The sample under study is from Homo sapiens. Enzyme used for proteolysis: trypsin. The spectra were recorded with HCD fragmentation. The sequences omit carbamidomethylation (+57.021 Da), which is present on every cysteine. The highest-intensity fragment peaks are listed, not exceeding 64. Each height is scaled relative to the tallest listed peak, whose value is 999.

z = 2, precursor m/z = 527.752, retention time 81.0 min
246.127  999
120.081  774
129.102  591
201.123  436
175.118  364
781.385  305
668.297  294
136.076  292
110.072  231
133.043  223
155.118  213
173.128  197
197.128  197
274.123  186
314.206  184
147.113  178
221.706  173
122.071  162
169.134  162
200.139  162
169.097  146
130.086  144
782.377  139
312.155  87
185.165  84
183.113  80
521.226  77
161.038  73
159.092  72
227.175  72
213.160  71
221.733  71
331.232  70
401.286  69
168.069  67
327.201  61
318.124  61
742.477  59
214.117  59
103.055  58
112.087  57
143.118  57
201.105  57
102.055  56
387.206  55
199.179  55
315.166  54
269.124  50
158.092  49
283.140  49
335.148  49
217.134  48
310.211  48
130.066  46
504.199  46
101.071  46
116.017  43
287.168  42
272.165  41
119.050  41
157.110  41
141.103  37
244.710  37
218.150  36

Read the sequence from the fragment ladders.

The precursor m/z of 527.752 at charge 2+ translates to a neutral mass of 1053.489 Da.

The y ions, taken from the C-terminus, build up from water plus a proton (19.018):
y1 175.118: +156.100 = R
y2 335.148: +160.030 = C(+57.02)
y3 521.226: +186.078 = W
y4 668.297: +147.071 = F
y5 781.385: +113.088 = L/I
Gap from the last y ion to MH+: 273.11 = a gap that fits C(+57.02) + L/I, or S + W (order open)

b series, read from the N-terminus, beginning at a proton (1.007):
b2 274.123: +273.116 = a gap that fits C(+57.02) + L/I, or S + W (order open)
b3 387.206: +113.083 = L/I

Reading, N- to C-terminus: {273.116}LFWCR (unresolved stretches are given as masses). Any L could be I.

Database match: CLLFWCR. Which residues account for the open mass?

C[Carbamidomethyl]L weighs 273.115, for the gap of 273.116.
The whole peptide comes to 1053.489 Da, against 1053.489 measured.

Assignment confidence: almost certain, 98%
Explained peaks: 112.087 imm. R-NH3 | 120.081 imm. F | 133.043 a1 | 157.110 y1-H2O | 158.092 y1-NH3 | 159.092 imm. W | 175.118 y1 | 246.127 a2 | 274.123 b2 | 318.124 y2-NH3 | 335.148 y2 | 387.206 b3 | 504.199 y3-NH3 | 521.226 y3 | 668.297 y4 | 781.385 y5